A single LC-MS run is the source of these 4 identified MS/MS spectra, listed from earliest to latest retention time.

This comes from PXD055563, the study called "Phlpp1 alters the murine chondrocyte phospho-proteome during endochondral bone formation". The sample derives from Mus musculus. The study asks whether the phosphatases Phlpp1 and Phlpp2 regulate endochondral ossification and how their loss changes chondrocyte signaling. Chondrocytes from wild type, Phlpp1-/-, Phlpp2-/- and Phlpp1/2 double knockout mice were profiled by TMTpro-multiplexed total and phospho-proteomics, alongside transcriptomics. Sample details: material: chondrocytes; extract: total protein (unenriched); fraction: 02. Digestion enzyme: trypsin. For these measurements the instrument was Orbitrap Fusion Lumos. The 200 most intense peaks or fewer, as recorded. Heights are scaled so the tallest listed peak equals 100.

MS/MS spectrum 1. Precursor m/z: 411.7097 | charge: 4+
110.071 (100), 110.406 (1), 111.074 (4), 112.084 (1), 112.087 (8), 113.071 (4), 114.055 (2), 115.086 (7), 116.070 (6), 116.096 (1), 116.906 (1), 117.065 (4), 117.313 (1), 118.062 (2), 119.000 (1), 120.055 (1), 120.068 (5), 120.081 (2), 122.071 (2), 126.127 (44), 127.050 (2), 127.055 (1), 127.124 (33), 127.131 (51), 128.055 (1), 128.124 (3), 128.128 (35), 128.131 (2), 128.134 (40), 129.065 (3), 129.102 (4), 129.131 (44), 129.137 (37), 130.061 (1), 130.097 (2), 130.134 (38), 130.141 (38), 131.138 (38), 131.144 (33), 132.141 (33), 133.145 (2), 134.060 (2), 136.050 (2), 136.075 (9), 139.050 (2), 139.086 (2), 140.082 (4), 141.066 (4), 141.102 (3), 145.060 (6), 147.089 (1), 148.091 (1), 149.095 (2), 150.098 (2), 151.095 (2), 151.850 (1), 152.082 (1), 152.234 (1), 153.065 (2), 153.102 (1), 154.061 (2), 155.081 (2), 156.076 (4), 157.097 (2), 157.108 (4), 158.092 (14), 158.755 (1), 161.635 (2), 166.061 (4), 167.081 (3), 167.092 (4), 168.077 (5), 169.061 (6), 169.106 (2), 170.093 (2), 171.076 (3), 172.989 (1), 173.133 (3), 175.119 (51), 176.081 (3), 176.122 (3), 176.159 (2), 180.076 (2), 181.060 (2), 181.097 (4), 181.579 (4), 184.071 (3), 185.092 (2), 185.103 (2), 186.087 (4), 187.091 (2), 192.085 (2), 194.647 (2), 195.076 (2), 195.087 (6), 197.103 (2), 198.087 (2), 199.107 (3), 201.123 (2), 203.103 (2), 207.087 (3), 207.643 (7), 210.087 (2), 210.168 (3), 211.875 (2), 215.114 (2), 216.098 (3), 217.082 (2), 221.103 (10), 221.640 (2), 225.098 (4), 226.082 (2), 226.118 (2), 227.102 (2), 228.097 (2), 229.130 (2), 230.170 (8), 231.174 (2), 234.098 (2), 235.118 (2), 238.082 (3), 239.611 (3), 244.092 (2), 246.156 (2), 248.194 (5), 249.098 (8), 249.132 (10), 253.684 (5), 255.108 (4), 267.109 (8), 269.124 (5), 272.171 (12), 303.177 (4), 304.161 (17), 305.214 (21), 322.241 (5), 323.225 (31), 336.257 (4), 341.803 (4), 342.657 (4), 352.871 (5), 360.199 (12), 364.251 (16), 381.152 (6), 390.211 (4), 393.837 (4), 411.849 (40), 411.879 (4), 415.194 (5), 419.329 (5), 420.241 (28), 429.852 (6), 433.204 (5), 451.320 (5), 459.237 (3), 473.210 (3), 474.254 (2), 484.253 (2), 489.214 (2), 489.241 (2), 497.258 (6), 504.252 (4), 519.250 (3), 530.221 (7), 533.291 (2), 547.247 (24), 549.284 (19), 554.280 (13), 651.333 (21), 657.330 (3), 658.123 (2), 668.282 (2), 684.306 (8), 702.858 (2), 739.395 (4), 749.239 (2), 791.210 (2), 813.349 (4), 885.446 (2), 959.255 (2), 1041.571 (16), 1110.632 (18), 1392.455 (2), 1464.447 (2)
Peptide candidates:
- [TMTpro]-QGSGSGQSPGHGQR [strong]
Peaks accounted for:
y1	175.119
y2	303.177
y3	360.199
y4	497.258
y4++	249.132
y5	554.280
y6	651.333
y1-H2O	157.108
y1-NH3	158.092
imm. H	110.071
imm. R-NH3	112.087
whole tag	305.214
reporter ion	126.127
reporter ion	127.124
reporter ion	127.131
reporter ion	128.124
reporter ion	128.128
reporter ion	128.131
reporter ion	128.134
reporter ion	129.131
reporter ion	129.137
reporter ion	130.134
reporter ion	130.141
reporter ion	131.138
reporter ion	131.144
reporter ion	132.141
reporter ion	133.145
imm. H isotope	111.074
y1 isotope	176.122

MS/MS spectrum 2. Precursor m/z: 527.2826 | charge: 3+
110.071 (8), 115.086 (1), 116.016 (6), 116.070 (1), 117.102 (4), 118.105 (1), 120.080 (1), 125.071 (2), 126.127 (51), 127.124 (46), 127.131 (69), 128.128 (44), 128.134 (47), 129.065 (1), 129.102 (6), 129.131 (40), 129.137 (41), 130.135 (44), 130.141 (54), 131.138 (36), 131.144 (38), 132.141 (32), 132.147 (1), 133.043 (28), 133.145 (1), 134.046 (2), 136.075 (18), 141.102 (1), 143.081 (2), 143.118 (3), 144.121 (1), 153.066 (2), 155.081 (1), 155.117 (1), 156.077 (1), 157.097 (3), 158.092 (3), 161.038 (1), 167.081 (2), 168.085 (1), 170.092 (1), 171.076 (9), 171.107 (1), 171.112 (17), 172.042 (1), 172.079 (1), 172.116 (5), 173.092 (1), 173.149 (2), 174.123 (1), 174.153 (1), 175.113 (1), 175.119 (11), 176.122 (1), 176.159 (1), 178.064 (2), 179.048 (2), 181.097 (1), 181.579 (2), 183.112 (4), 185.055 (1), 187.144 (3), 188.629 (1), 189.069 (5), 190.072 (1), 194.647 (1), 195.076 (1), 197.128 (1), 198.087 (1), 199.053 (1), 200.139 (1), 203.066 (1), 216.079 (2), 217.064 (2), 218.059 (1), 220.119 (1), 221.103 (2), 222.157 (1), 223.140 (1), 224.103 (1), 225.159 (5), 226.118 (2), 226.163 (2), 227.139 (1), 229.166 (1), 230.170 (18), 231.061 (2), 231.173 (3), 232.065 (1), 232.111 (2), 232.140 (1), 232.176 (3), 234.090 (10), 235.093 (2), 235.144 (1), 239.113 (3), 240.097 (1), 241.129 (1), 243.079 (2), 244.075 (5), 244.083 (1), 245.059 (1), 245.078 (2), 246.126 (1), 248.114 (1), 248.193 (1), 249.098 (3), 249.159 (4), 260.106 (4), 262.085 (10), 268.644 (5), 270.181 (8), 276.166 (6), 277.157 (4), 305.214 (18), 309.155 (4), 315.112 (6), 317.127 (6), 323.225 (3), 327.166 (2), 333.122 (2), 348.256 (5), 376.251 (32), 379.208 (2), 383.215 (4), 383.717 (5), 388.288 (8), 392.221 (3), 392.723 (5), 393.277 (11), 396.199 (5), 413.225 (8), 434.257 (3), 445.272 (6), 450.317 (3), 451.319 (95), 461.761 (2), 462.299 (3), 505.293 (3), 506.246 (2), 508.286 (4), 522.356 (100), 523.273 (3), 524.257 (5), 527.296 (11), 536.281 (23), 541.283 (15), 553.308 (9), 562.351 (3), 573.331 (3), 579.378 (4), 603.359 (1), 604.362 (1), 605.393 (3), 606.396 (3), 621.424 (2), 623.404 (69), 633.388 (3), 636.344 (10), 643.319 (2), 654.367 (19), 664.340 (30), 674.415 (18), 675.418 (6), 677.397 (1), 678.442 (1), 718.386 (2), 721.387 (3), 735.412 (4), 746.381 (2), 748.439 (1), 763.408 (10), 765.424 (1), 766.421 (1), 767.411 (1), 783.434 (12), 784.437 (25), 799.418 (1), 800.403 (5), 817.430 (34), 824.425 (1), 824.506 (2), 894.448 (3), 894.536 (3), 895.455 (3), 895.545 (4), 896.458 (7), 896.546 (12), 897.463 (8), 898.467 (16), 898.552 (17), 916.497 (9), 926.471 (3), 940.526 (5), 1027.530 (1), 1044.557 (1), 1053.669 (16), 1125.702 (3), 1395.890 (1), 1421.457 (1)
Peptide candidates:
- [TMTpro]-AC[Carbamidomethyl]QVYIQHTR [very strong]
Peaks accounted for:
y1	175.119
y2	276.166
y3	413.225
y4	541.283
y5	654.367
y6	817.430
y7	916.497
y8	1044.557
b1	376.251
b2	536.281
b3	664.340
b4	763.408
b5	926.471
y1-NH3	158.092
y3-NH3	396.199
y4-H2O	523.273
y4-NH3	524.257
y6-H2O	799.418
y6-NH3	800.403
y8-NH3	1027.530
b4-NH3	746.381
a1	348.256
a2	508.286
a3	636.344
a4	735.412
internal-IQH	379.208
imm. H	110.071
imm. C(cam)	133.043
imm. Y	136.075
whole tag	305.214
reporter ion	126.127
reporter ion	127.124
reporter ion	127.131
reporter ion	128.128
reporter ion	128.134
reporter ion	129.131
reporter ion	129.137
reporter ion	130.135
reporter ion	130.141
reporter ion	131.138
reporter ion	131.144
reporter ion	132.141
reporter ion	132.147
reporter ion	133.145
imm. C(cam) isotope	134.046
y1 isotope	176.122

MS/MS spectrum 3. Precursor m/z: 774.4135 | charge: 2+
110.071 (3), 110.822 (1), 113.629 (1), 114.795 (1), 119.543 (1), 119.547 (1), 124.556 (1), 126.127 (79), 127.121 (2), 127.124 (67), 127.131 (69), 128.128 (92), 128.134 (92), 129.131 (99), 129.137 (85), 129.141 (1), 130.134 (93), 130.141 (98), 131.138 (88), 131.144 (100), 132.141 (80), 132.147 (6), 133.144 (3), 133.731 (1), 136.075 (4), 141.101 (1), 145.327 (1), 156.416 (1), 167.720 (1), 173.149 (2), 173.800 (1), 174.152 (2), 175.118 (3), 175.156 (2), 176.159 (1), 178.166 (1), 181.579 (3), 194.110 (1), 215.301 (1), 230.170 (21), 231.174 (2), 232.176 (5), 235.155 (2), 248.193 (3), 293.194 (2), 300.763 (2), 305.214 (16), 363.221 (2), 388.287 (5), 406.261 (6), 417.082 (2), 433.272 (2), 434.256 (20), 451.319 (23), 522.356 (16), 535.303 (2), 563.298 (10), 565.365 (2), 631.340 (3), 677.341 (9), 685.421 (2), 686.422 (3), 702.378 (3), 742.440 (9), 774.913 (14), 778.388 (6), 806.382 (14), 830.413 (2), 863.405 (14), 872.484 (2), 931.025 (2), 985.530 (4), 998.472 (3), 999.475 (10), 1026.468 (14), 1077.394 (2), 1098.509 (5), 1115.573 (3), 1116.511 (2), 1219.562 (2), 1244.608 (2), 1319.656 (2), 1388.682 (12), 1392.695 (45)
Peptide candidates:
- [TMTpro]-EENEGYAK[TMTpro] [very strong]
Peaks accounted for:
y1	451.319
y2	522.356
y3	685.421
y4	742.440
y6	985.530
b1	434.256
b2	563.298
b3	677.341
b4	806.382
b5	863.405
b6	1026.468
a1	406.261
a2	535.303
a4	778.388
a6	998.472
imm. Y	136.075
whole tag	305.214
reporter ion	126.127
reporter ion	127.121
reporter ion	127.124
reporter ion	127.131
reporter ion	128.128
reporter ion	128.134
reporter ion	129.131
reporter ion	129.137
reporter ion	129.141
reporter ion	130.134
reporter ion	130.141
reporter ion	131.138
reporter ion	131.144
reporter ion	132.141
reporter ion	132.147
reporter ion	133.144

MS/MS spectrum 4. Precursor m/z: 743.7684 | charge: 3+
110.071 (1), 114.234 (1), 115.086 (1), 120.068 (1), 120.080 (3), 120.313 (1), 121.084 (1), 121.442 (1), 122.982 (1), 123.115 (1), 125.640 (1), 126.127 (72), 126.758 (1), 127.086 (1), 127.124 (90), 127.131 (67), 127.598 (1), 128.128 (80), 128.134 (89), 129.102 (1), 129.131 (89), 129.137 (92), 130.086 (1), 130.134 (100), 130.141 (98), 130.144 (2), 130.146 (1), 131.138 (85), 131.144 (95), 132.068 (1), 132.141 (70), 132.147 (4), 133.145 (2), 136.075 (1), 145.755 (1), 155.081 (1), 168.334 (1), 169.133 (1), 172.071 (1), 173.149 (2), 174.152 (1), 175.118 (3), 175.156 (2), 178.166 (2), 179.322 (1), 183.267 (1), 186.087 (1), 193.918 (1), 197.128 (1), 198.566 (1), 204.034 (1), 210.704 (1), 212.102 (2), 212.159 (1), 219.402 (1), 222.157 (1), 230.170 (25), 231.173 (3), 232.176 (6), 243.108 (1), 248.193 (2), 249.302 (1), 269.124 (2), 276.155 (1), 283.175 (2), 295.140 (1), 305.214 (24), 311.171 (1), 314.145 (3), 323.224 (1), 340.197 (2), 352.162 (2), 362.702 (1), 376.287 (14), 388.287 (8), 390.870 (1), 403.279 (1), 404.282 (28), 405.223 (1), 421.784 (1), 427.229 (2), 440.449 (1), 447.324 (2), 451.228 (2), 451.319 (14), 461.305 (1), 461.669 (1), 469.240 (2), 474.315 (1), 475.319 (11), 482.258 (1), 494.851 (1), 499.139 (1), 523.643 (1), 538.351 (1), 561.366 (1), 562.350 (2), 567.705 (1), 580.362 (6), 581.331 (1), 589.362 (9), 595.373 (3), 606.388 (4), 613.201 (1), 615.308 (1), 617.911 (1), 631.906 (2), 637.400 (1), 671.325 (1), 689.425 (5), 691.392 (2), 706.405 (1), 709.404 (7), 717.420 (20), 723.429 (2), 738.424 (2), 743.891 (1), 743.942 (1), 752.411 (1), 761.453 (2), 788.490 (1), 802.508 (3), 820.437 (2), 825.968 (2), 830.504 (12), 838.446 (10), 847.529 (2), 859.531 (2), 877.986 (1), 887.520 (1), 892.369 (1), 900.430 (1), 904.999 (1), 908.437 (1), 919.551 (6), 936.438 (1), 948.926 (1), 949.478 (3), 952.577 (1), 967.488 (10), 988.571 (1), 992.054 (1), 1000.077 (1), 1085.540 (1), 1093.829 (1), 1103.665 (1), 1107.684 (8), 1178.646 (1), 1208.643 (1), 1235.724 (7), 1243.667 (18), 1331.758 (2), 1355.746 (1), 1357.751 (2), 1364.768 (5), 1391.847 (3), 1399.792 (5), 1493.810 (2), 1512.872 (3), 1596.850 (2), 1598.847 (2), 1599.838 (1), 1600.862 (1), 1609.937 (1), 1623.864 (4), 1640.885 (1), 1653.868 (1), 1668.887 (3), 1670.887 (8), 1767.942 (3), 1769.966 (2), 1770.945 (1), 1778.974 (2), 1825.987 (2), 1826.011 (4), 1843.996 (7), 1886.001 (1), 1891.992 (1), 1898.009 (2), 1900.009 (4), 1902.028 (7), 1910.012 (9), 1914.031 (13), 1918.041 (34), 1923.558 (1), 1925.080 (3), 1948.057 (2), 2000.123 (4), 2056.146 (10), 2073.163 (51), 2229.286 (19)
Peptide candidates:
- [TMTpro]-VANQIK[TMTpro]EEEEK[TMTpro] [very strong]
Peaks accounted for:
y1	451.319
y2	580.362
y3	709.404
y4	838.446
y5	967.488
y6	1399.792
y7	1512.872
y9++	877.986
y10	1826.011
b1	404.282
b2	475.319
b3	589.362
b4	717.420
b5	830.504
b6++	631.906
b7	1391.847
b10	1778.974
y2-H2O	562.350
y3-H2O	691.392
y4-H2O	820.437
y5-H2O	949.478
y10-NH3++	904.999
a1	376.287
a2	447.324
a3	561.366
a4	689.425
a5	802.508
precursor	2229.286
internal-ANQ	314.145
internal-ANQI	427.229
internal-NQIK[TMTpro]	788.490
whole tag	305.214
reporter ion	126.127
reporter ion	127.124
reporter ion	127.131
reporter ion	128.128
reporter ion	128.134
reporter ion	129.131
reporter ion	129.137
reporter ion	130.134
reporter ion	130.141
reporter ion	130.144
reporter ion	130.146
reporter ion	131.138
reporter ion	131.144
reporter ion	132.141
reporter ion	132.147
reporter ion	133.145